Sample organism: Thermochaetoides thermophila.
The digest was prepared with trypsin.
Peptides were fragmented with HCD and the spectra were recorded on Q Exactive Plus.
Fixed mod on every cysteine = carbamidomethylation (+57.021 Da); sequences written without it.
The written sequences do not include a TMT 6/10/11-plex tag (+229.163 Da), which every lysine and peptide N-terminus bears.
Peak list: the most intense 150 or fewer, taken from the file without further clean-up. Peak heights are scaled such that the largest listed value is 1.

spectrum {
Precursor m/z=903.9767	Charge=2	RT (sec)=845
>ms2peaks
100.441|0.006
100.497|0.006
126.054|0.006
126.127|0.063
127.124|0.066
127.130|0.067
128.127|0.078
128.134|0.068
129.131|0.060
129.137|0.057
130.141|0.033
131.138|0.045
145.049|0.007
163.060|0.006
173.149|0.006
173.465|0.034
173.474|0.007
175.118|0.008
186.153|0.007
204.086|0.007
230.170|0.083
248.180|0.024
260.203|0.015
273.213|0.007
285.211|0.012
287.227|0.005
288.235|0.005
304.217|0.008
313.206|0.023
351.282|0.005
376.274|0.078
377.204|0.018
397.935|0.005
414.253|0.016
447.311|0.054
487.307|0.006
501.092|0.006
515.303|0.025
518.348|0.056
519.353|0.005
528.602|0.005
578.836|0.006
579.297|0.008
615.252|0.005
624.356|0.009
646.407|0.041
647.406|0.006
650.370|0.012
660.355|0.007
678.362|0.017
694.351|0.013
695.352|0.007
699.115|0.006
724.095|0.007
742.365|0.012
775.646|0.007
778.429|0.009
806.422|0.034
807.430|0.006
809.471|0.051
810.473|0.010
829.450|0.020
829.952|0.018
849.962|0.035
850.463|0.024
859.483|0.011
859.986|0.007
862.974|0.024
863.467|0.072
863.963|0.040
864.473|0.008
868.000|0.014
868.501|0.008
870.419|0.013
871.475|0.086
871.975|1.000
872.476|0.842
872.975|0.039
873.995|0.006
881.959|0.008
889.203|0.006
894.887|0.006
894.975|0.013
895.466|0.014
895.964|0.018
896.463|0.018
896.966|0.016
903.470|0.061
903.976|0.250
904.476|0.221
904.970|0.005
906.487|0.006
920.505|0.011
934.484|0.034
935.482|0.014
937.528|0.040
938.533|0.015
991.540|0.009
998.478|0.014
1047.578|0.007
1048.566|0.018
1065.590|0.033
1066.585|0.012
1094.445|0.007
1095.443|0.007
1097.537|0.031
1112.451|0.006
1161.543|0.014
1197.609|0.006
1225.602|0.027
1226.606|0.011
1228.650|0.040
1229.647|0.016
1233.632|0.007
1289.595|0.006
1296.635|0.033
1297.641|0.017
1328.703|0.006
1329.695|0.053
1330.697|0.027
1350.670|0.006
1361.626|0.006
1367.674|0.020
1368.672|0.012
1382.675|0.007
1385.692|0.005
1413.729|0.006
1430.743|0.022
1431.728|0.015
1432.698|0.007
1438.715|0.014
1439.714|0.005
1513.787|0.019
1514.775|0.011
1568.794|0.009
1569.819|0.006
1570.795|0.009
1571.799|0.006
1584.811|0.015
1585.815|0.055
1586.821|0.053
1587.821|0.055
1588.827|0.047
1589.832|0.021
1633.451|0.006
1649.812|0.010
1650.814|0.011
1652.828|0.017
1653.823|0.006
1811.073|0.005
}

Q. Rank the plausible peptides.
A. {"M(ox)TTYQQYQAAK": 0.99}

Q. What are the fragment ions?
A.
871.975 precursor-CH4SO^2+
872.476 precursor-CH4SO^2+ M+1
903.976 precursor^2+
904.476 precursor^2+ M+1
230.170 tag ion
376.274 y1
128.127 reporter
128.134 reporter
127.130 reporter
127.124 reporter
126.127 reporter
129.131 reporter
129.137 reporter
518.348 y3
447.311 y2
1329.695 y9
809.471 y5
131.138 reporter
646.407 y4
937.528 y6
1228.650 y8
872.975 precursor-CH4SO^2+ M+2
806.422 b5-CH4SO
934.484 b6-CH4SO
1296.635 b9-CH4SO
1065.590 y7
130.141 reporter
1097.537 b7-CH4SO
1225.602 b8-CH4SO
1330.697 y9 M+1
515.303 b3-CH4SO
1430.743 y10
1367.674 b10-CH4SO
1048.566 y7-NH3
895.964 precursor-NH3^2+ M+1
377.204 b1
896.463 precursor-NH3^2+ M+2
678.362 b4-CH4SO
1297.641 b9-CH4SO M+1
1229.647 y8 M+1
414.253 b2-CH4SO
896.966 precursor-NH3^2+ M+3
938.533 y6 M+1
935.482 b6-CH4SO M+1
998.478 b6
1161.543 b7
895.466 precursor-NH3^2+
870.419 b5
894.975 precursor-H2O^2+
742.365 b4
1368.672 b10-CH4SO M+1
1066.585 y7 M+1
920.505 y6-NH3
1226.606 b8-CH4SO M+1
810.473 y5 M+1
579.297 b3
1289.595 b8
647.406 y4 M+1
807.430 b5-CH4SO M+1
1413.729 y10-NH3
519.353 y3 M+1

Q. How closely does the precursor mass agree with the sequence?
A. With a calculated m/z of 903.9767, the error comes to 0.0 ppm.

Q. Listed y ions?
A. y1, y2, y3, y4, y5, y6, y7, y8, y9 and y10.